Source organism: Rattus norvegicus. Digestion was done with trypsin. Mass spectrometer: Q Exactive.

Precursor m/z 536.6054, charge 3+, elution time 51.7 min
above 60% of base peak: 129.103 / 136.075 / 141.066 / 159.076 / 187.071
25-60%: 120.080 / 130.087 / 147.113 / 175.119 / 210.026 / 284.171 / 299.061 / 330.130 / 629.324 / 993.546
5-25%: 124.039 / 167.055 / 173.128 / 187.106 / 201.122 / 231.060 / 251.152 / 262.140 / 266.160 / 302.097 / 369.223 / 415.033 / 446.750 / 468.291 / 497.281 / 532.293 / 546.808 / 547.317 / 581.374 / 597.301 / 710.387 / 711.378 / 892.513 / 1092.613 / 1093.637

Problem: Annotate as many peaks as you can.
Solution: 159.076 (a2) | 129.103 (y1-H2O) | 187.071 (b2) | 147.113 (y1) | 330.130 (internal-DDV) | 993.546 (y9) | 284.171 (y2) | 130.087 (y1-NH3) | 497.281 (y9 2+) | 231.060 (internal-DD) | 201.122 (internal-VT) | 892.513 (y8) | 173.128 (internal-VT-CO) | 546.808 (y10 2+) | 468.291 (y4) | 302.097 (b3) | 266.160 (y2-H2O) | 711.378 (y13 2+) | 251.152 (internal-HL) | 581.374 (y5) | 1092.613 (y10) | 446.750 (y8 2+)

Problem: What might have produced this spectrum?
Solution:
1. GEDDVVTSSHLAIHK, 99%

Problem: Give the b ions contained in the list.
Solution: b2 and b3.

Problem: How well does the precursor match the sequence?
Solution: The error is -0.5 ppm, given a calculated m/z of 536.6056.

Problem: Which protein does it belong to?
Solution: Titin (Ttn, A0A8I5ZUN3), residues 19260 to 19274 (shared; other genes: 1).